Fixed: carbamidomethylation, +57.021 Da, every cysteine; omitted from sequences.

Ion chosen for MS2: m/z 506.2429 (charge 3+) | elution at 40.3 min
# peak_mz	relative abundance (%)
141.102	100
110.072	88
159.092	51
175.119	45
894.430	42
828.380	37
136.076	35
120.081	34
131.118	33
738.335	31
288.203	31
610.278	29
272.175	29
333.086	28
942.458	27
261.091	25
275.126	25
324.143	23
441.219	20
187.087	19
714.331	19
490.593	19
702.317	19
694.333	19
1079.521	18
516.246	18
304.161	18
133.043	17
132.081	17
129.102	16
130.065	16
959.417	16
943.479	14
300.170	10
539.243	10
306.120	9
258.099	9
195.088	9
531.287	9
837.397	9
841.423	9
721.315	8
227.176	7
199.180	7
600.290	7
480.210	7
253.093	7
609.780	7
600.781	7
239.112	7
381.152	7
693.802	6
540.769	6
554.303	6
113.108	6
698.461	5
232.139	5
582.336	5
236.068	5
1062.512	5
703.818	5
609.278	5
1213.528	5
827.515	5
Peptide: LWADHGVQACFGR
Assignment confidence: confident
Modifications: only the fixed ones
Formula: C67H97N21O18S
Precursor mass error: +1.8 ppm
Share of listed intensity explained: 39%
Cleavages seen: 10 of 12
Observed mass: 1515.707 Da
Stretches of unproven order: A3-D4, C10-F11
Assignments:
175.119	y1
232.139	y2
539.243	y4
610.278	y5
738.335	y6
837.397	y7
894.430	y8
516.246	y9++
609.278	y11++
702.317	y12++
300.170	b2
721.315	y6-NH3
693.802	y12-NH3++
272.175	a2
381.152	internal-ADHG
110.072	imm(H)
120.081	imm(F)
133.043	imm(C(cam))
159.092	imm(W)
609.780	y11++ iso1

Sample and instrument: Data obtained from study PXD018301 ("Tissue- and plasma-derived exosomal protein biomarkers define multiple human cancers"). Organisms in this study: Homo sapiens and Mus musculus. The sample: strain: AsPC-1 (pancreatic cancer cell line); material: exosomes from cell culture supernatant; extract: sequential ultracentrifugation, tryptic digest. Protein digestion was performed with trypsin. For these spectra the fragmentation method was HCD.